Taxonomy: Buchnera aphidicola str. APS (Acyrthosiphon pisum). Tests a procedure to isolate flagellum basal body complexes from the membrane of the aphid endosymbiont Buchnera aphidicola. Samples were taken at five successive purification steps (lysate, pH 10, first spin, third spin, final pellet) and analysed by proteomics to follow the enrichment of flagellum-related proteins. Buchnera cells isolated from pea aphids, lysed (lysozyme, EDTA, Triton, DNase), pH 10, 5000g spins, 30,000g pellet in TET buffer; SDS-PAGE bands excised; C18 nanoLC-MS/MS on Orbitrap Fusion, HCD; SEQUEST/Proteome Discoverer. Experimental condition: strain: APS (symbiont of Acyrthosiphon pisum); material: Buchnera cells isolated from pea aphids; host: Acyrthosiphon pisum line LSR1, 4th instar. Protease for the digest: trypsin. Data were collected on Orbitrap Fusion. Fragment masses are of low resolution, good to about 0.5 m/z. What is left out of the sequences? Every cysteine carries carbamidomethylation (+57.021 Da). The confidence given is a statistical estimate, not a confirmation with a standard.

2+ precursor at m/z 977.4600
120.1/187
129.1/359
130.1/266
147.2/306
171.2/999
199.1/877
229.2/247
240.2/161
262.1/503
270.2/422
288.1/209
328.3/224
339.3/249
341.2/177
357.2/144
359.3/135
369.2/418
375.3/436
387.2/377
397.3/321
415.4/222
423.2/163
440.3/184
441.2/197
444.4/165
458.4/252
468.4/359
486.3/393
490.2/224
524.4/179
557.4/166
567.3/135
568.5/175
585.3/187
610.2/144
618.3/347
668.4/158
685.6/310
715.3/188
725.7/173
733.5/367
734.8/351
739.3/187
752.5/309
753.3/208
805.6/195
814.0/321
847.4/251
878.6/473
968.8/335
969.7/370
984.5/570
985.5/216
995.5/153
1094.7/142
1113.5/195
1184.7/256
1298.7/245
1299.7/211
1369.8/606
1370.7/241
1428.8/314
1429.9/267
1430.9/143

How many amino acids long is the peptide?
Its length is 19 residues.

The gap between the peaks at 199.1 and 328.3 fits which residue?
Peak-to-peak difference 129.2; matches glutamate (E), residue mass 129.0.

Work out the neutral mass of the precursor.
1952.905 Da, found by subtracting 1.00728 from the m/z and multiplying the difference by 2.

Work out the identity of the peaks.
{"147.2": "y1+", "262.1": "y2+", "375.3": "y3+", "490.2": "y4+", "618.3": "y6+", "733.5": "y7+", "847.4": "y8+", "984.5": "y9+", "1113.5": "y10+", "1184.7": "y11+", "1298.7": "y12+", "1369.8": "y13+", "685.6": "y13++", "814.0": "y16++", "878.6": "y17++", "199.1": "b2+", "328.3": "b3+", "415.4": "b4+", "486.3": "b5+", "585.3": "b6+", "129.1": "y1-H2O+", "357.2": "y3-H2O+", "715.3": "y7-H2O+", "397.3": "b4-H2O+", "468.4": "b5-H2O+", "567.3": "b6-H2O+", "752.5": "b8-H2O+", "171.2": "a2+", "458.4": "a5+", "557.4": "a6+ or y10++", "968.8": "parent-H2O++", "985.5": "y9+ 13C", "1299.7": "y12+ 13C", "1370.7": "y13+ 13C"}

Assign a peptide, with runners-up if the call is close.
- VVESAVANAEHNDGADIDK - high, 99%